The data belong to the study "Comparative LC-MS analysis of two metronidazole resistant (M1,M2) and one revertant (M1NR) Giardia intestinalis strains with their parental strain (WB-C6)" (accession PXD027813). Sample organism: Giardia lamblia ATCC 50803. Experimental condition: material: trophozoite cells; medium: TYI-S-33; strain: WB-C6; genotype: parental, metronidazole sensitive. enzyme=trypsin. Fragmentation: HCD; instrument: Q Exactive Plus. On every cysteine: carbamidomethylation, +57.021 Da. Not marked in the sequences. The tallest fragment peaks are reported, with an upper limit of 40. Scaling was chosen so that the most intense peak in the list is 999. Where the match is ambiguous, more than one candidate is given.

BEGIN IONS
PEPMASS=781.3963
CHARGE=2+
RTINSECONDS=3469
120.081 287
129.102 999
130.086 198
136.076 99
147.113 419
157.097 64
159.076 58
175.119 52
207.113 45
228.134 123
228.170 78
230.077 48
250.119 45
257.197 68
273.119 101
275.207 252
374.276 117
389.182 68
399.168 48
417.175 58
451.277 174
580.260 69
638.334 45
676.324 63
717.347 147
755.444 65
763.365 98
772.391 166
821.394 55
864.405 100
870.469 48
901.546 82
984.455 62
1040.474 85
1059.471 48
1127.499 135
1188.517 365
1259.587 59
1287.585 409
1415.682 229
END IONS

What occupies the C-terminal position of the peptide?
Lysine, i.e. K.

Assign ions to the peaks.
| m/z | ion |
|---|---|
| 147.113 | y1 +K |
| 275.207 | y2 +K |
| 374.276 | y3 +V |
| 901.546 | y7 |
| 451.277 | y7++ |
| 417.175 | b4 |
| 1059.471 | b9 |
| 1188.517 | b10 +E |
| 1287.585 | b11 +V |
| 1415.682 | b12 +K |
| 129.102 | y1-H2O |
| 130.086 | y1-NH3 |
| 257.197 | y2-H2O |
| 638.334 | y10-NH3++ |
| 399.168 | b4-H2O |
| 389.182 | a4 |
| 1259.587 | a11 |
| 772.391 | precursor-H2O++ |
| 159.076 | int(AS) |
| 228.170 | int(VK) |
| 120.081 | F immonium |

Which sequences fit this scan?
[Gln->pyro-Glu]-QASFEDIREEVKK
P(correct): 99%

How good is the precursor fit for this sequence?
Using the theoretical m/z of 781.3965, one obtains an error of -0.2 ppm.

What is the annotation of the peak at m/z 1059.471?
m/z 1059.471 is b9: the first 9 residues (QASFEDIRE), charge 1+.